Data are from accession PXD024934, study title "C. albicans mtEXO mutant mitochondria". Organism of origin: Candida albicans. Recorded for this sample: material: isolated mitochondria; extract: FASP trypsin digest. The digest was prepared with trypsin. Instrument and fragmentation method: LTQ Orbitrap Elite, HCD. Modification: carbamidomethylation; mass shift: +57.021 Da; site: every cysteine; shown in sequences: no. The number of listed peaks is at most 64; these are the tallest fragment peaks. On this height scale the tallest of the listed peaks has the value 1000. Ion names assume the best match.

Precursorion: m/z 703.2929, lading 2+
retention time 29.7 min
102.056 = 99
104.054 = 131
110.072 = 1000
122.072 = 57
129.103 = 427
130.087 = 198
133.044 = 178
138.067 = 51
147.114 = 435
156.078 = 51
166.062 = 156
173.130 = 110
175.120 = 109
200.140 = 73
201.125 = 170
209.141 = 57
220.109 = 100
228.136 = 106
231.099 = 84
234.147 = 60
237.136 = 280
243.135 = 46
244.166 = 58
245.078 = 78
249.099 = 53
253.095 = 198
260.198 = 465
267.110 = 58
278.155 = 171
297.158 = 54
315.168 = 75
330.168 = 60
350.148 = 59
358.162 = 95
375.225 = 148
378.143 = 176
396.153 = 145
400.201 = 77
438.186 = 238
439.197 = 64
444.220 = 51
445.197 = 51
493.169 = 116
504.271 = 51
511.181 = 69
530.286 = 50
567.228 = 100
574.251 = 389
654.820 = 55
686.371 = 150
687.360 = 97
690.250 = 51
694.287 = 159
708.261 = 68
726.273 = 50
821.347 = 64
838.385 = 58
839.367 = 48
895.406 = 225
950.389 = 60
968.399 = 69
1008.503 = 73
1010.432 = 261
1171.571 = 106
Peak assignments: y(1) +K (147.11); y(2) +M (278.16); y(3) +C (438.19); y(4) +E (567.23); y(7) +GTL (838.39); y(8) +G (895.41); y(9) +N[+0.9840] (1010.43); y(10)²⁺ +H (574.25); b(3) +EEH (396.15); b(4) +N[+0.9840] (511.18); b(7) +GGT (726.27); b(9) +LE (968.40); y(1)-H2O (129.10); y(1)-NH3 (130.09); y(8)-H2O²⁺ (439.20); b(3)-H2O (378.14); b(4)-H2O (493.17); b(7)-H2O (708.26); b(8)-H2O (821.35); b(9)-H2O (950.39); a(1) (102.06); a(2) (231.10); prec-H2O²⁺ (694.29); internal LE (243.14); internal EH-H2O (249.10); internal HN[+0.9840] (253.10); internal EH (267.11); imm. M (104.05); imm. H (110.07); imm. C(cam) (133.04)
Shortlist:
#1 EEHN[+0.9840]GGTLECMK (prob. 99%)
Mods: deamidation on N4 | Chemical formula: C55H88N16O23S2 | Calculated monoisotopic mass: 1404.5650 Da | Precursor error: +4.5 ppm | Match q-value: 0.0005 | Protein match: NADH-ubiquinone oxidoreductase (CAALFM_CR02620CA, Q5A222) | Position in protein: 62-73 | Precursor neutral mass: 1404.571 Da